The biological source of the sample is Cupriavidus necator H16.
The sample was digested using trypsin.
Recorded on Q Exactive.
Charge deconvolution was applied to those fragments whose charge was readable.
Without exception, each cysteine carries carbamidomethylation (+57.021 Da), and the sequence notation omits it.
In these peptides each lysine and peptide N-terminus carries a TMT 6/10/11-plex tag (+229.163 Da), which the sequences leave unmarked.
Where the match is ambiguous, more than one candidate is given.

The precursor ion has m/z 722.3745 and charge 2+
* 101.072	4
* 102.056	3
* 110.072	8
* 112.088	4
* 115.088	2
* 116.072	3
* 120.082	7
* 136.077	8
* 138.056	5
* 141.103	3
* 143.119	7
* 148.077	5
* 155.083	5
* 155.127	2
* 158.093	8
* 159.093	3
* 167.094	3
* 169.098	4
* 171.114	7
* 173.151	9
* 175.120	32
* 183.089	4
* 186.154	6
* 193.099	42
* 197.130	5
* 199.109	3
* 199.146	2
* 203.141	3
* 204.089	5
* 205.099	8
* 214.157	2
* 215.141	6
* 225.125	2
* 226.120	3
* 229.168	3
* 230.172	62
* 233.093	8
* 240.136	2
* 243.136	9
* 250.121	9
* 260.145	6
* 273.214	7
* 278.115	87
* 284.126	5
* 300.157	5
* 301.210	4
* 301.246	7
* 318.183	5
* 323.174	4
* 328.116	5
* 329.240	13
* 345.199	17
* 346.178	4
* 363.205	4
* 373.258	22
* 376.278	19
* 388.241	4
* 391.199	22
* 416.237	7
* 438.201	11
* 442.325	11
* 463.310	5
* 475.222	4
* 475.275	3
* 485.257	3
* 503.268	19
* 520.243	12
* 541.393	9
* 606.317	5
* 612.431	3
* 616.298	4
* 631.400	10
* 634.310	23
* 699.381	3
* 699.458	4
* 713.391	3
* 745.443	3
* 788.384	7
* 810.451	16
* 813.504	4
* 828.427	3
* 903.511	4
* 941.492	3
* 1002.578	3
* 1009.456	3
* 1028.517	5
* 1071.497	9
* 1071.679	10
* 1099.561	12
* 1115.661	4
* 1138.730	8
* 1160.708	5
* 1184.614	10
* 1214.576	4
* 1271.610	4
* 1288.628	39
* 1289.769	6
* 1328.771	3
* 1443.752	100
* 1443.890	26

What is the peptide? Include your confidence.
* DASMPGPADVVR (very high)

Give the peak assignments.
1443.752  p
230.172  tag ion
175.120  y(1)
634.310  b(4)
373.258  y(3)
503.268  b(3)
345.199  b(1)
810.451  y(8)
1099.561  y(11)
438.201  PGPAD internal
1071.497  b(9)
158.093  y(1)-NH3
416.237  b(2)
788.384  b(6)
606.317  a(4)
284.126  PAD internal
1028.517  y(10)
616.298  b(4)-H2O
388.241  a(2)
112.088  immonium R-NH3
323.174  PGPA internal
941.492  y(9)
485.257  b(3)-H2O
713.391  y(7)
475.275  a(3)
226.120  GPA internal